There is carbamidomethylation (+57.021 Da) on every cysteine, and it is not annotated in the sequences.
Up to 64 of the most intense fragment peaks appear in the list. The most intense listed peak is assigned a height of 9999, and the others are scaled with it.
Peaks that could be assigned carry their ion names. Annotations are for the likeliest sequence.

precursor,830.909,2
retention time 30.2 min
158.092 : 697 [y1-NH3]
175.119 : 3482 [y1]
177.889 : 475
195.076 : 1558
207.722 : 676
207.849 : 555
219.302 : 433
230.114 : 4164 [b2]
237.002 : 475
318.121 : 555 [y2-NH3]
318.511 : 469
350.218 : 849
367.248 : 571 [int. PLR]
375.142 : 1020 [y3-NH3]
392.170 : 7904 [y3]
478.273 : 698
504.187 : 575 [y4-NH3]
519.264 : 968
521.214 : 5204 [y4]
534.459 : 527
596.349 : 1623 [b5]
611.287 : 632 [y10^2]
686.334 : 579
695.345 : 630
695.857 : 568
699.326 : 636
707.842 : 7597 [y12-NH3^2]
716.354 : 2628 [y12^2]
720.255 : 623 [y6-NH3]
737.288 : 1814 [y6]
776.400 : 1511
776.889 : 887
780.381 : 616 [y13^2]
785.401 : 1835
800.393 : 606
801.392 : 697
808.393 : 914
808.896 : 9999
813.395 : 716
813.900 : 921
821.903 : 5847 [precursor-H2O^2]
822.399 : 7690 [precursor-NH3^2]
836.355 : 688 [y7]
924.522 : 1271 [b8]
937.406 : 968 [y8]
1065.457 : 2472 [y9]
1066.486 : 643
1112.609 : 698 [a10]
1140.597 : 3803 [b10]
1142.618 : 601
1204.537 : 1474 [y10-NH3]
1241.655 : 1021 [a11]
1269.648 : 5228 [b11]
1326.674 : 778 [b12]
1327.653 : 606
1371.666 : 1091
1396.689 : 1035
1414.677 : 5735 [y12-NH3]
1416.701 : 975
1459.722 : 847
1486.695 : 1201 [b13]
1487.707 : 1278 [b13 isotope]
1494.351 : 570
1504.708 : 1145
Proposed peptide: TQPLRQTVSEEGCR
Match confidence: very high, 99%
Modifications: only the fixed ones | Bonds covered: 11 of 13 | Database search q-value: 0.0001 | Protein's organism: Mus musculus | Residues the ladder does not order: P3-L4, S9-E10

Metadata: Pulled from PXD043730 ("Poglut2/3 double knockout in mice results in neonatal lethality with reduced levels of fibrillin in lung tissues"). Material from Mus musculus was analysed. The sample was digested using trypsin. The measurements used Q Exactive as the mass spectrometer and HCD for fragmentation.